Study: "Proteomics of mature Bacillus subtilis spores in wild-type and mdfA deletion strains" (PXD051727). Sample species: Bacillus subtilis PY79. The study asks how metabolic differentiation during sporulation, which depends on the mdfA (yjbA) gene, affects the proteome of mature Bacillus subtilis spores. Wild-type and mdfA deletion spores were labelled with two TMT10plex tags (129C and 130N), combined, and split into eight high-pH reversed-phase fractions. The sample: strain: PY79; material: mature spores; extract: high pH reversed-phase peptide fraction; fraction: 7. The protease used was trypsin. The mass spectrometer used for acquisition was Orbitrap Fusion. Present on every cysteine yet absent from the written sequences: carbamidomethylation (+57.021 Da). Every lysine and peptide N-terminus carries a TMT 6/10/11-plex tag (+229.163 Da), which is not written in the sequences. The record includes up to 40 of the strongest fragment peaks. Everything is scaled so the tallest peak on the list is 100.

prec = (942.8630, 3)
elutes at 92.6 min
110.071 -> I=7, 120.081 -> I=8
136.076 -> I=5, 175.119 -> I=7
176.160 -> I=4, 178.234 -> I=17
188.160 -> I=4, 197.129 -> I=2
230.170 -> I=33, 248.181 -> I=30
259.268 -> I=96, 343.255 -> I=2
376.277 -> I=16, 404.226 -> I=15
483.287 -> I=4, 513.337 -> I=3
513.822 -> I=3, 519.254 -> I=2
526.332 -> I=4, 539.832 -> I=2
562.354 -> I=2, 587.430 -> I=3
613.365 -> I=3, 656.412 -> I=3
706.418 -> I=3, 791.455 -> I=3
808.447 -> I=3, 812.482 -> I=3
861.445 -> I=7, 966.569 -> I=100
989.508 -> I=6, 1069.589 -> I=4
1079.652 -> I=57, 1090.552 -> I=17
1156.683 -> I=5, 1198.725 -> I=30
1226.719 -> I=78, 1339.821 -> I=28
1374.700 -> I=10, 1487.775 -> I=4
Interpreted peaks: [(175.119, "y1 +R"), (404.226, "y4 +AAS"), (519.254, "y5 +D"), (861.445, "y9"), (989.508, "y11 +GA"), (1090.552, "y12 +T"), (1374.700, "y16"), (1487.775, "y17 +I"), (587.430, "b1 +K"), (966.569, "b4 +TYD"), (1079.652, "b5 +L"), (1226.719, "b6 +F"), (812.482, "b11 2+"), (1198.725, "a6"), (120.081, "imm F"), (136.076, "imm Y"), (230.170, "intact tag")]
Proposed peptide: KTYDLFIIGGGITGAGTALDAASR, high
Molecular formula: C121[13C]8H210N30[15N]2O38; Precursor mass error: -0.7 ppm; Intensity explained: 61%; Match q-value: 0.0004; Measured neutral mass: 2825.567 Da; Residues the ladder does not order: T2-D4, G14-A15, G16-L19, A21-S23